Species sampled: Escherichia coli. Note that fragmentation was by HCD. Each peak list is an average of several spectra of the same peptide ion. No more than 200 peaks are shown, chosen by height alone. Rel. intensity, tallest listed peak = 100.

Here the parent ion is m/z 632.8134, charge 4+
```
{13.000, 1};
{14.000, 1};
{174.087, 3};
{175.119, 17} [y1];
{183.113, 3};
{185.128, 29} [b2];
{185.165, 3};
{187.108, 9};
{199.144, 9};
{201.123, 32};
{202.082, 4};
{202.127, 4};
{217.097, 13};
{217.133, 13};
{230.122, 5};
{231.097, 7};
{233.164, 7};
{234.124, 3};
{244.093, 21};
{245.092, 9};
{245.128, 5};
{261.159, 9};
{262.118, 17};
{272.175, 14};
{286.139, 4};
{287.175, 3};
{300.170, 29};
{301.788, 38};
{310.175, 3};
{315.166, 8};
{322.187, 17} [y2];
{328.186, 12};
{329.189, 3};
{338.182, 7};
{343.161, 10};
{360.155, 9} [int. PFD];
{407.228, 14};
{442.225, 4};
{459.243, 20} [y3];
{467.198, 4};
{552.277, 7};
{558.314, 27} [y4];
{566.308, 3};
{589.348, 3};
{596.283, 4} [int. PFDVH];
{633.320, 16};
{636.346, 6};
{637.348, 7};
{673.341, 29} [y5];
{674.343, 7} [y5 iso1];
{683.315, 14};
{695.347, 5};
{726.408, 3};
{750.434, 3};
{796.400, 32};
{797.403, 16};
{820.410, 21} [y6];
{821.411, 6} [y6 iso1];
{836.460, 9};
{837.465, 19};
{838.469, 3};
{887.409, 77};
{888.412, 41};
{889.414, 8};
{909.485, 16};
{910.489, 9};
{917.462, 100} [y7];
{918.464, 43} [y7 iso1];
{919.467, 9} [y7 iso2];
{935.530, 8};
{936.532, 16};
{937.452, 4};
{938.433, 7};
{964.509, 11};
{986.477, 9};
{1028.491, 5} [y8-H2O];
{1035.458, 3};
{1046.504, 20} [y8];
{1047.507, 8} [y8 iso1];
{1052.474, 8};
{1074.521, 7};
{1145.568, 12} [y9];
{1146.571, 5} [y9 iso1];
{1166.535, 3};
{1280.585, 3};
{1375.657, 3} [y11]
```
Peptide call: ALFNSANGHLQTEVEPFDVHFR
ID confidence: 99%
Other contenders: none
Modifications: none
Monoisotopic mass: 2527.2244 Da
Matched intensity: 36%
Bonds covered: 11 of 21
Residues the ladder does not order: A1-L2, F3-Q11, T12-E13